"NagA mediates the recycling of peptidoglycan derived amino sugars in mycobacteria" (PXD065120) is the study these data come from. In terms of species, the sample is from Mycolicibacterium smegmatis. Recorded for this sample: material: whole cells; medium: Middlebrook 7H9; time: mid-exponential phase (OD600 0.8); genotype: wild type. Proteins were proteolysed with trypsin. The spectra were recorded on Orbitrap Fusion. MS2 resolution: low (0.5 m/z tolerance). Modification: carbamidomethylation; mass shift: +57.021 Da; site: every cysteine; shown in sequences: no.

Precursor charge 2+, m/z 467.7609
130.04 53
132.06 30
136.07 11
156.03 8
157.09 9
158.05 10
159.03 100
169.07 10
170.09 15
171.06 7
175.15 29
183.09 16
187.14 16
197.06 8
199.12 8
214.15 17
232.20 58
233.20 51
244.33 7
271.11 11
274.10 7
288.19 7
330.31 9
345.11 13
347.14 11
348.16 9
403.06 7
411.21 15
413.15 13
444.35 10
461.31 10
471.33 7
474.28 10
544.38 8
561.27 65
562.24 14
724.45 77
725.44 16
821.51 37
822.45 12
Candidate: IPYSWLR, confident
Chemical formula: C46H67N11O10 | Precursor error: +0.0 ppm | Bonds covered: 6 of 6 | Precursor neutral mass: 933.507 Da | Order not shown by the fragments: none
Labelled peaks: 136.07: imm. Y | 157.09: y1-H2O+ | 158.05: y1-NH3+ | 159.03: imm. W | 175.15: y1+ | 183.09: a2+ | 288.19: y2+ | 411.21: y6++ | 461.31: b4+ | 474.28: y3+ | 544.38: y4-NH3+ | 561.27: y4+ | 562.24: y4+ 13C | 724.45: y5+ | 725.44: y5+ 13C | 821.51: y6+ | 822.45: y6+ 13C